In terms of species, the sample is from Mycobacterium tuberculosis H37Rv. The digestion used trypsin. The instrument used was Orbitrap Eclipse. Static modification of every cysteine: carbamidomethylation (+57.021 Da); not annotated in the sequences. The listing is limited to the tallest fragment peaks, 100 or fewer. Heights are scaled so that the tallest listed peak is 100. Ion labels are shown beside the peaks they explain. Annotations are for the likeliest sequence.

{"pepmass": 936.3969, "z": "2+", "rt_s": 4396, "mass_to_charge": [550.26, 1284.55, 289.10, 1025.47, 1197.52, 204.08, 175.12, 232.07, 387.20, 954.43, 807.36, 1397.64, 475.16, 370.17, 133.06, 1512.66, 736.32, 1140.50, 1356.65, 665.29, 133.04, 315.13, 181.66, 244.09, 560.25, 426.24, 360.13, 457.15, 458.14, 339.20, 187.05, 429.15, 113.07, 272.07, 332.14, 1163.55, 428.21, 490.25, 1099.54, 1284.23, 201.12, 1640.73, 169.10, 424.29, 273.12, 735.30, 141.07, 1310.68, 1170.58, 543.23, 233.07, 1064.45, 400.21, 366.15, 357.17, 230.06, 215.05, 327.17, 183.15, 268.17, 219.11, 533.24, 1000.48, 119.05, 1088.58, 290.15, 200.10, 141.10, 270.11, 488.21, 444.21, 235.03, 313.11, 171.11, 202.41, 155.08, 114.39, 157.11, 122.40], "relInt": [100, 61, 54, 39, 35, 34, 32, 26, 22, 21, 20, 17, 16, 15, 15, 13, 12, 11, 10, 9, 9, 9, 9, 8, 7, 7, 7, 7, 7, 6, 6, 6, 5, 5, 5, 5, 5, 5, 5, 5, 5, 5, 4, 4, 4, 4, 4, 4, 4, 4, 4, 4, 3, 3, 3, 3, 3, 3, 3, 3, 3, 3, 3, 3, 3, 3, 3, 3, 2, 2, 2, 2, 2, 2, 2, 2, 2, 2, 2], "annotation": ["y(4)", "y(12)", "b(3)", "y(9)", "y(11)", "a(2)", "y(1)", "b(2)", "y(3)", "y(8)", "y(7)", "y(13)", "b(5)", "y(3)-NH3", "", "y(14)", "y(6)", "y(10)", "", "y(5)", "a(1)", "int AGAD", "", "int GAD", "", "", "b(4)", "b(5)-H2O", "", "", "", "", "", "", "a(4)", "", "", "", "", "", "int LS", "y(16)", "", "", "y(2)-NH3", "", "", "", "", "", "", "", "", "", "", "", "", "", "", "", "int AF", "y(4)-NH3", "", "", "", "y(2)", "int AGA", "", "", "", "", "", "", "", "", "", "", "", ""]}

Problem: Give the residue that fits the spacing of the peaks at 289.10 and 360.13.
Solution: Taking the difference yields 71.03, in agreement with alanine (A), residue mass 71.04.

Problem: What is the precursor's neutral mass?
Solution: Applying (m/z − 1.00728) × 2 yields 1870.779 Da.

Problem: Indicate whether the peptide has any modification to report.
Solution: No modifications to list.

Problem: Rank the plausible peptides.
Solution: CAGADLSGDAFAADYPDR (secure)

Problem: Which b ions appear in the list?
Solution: b2, b3, b4 and b5.

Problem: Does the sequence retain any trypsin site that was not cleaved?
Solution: None.

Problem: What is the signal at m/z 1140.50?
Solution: m/z 1140.50 is identified as y(10), representing the last 10 residues (DAFAADYPDR), charge 1+.

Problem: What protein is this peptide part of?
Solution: Probable enoyl-CoA hydratase EchA6 (echA6, P9WNP1), residues 57 to 74.